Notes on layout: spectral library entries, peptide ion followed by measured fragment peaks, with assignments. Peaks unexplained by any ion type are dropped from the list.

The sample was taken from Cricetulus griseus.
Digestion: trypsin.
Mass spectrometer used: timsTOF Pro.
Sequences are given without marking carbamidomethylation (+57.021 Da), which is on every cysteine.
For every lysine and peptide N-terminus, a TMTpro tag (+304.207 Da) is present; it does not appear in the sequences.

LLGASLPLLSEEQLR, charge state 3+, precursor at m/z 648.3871
• 746.469 100 b5
• 874.461 97 y7
• 761.377 94 y6
• 659.441 78 b4
• 588.403 74 b3
• 418.298 62 b1
• 728.463 61 b5-18
• 1084.595 52 y9
• 531.381 38 b2
• 189.088 32 int(SE-28)
• 718.476 28 a5
• 545.304 26 y4
• 674.347 24 y5
• 987.544 23 y8
• 175.120 19 y1
• 841.548 18 b6-18
• 390.303 15 a1
• 831.563 13 a6
• 631.443 13 a4
• 859.555 12 b6
• 217.081 9 int(SE)
• 201.122 7 int(SL)
• 416.260 6 y3
• 474.183 5 int(SEEQ)
Est. probability: 99%